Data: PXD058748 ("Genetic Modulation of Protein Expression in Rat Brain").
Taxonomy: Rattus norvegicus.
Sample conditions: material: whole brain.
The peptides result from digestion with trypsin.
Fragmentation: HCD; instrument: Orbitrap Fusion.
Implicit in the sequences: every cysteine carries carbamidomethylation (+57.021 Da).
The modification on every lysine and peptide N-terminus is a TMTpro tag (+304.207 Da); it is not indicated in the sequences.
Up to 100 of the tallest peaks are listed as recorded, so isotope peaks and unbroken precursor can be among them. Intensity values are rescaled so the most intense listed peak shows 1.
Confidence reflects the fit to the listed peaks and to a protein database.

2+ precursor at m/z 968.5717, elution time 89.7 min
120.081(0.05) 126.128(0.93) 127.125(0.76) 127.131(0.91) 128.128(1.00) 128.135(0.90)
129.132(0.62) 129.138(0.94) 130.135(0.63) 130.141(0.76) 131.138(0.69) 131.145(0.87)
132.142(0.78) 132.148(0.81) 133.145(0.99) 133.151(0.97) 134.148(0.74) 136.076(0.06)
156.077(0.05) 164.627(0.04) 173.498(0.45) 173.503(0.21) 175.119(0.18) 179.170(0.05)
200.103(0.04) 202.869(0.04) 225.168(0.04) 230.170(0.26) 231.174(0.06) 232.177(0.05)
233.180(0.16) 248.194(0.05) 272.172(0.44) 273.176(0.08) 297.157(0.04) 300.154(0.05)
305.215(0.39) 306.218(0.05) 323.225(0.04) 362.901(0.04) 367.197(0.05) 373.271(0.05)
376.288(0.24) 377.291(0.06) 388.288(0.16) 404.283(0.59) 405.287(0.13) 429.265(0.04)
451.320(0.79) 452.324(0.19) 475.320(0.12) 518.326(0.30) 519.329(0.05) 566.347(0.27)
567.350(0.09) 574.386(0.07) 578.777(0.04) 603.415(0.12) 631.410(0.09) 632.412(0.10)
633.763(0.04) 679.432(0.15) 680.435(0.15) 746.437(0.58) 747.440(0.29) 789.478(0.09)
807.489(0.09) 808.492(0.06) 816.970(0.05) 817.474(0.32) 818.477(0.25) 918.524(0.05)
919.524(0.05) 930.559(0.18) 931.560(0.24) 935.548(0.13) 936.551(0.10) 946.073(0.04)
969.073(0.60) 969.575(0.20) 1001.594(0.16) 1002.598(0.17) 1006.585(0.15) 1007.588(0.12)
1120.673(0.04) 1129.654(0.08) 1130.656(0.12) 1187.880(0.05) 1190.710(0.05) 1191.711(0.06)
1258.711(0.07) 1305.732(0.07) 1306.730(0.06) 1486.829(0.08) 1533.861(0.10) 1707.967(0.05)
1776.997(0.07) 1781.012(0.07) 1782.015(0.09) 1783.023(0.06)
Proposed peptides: {"VNLDALAQQLDK": 0.99}
PTMs: only the fixed ones; Calculated monoisotopic mass: 1935.1286 Da; Precursor mass error: +0.1 ppm; Matched intensity: 80%; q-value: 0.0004; Order not fixed by the main ion series: none
Peak identities:
* 126.13 = reporter
* 127.13 = reporter
* 127.13 = reporter
* 128.13 = reporter
* 128.14 = reporter
* 129.13 = reporter
* 129.14 = reporter
* 130.14 = reporter
* 130.14 = reporter
* 131.14 = reporter
* 131.15 = reporter
* 132.14 = reporter
* 132.15 = reporter
* 133.15 = reporter
* 133.15 = reporter
* 134.15 = reporter
* 200.10 = internal AQ
* 300.15 = internal LDA
* 305.22 = intact tag
* 306.22 = intact tag iso1
* 376.29 = a1
* 377.29 = a1 iso1
* 404.28 = b1
* 405.29 = b1 iso1
* 451.32 = y1
* 452.32 = y1 iso1
* 518.33 = b2
* 519.33 = b2 iso1
* 566.35 = y2
* 567.35 = y2 iso1
* 603.42 = a3
* 631.41 = b3
* 679.43 = y3
* 746.44 = b4
* 747.44 = b4 iso1
* 789.48 = y4-H2O
* 807.49 = y4
* 808.49 = y4 iso1
* 817.47 = b5
* 818.48 = b5 iso1
* 918.52 = y5-NH3
* 919.52 = y5-NH3 iso1
* 930.56 = b6
* 935.55 = y5
* 936.55 = y5 iso1
* 1001.59 = b7
* 1002.60 = b7 iso1
* 1006.59 = y6
* 1007.59 = y6 iso1
* 1129.65 = b8
* 1190.71 = y8
* 1191.71 = y8 iso1
* 1305.73 = y9
* 1306.73 = y9 iso1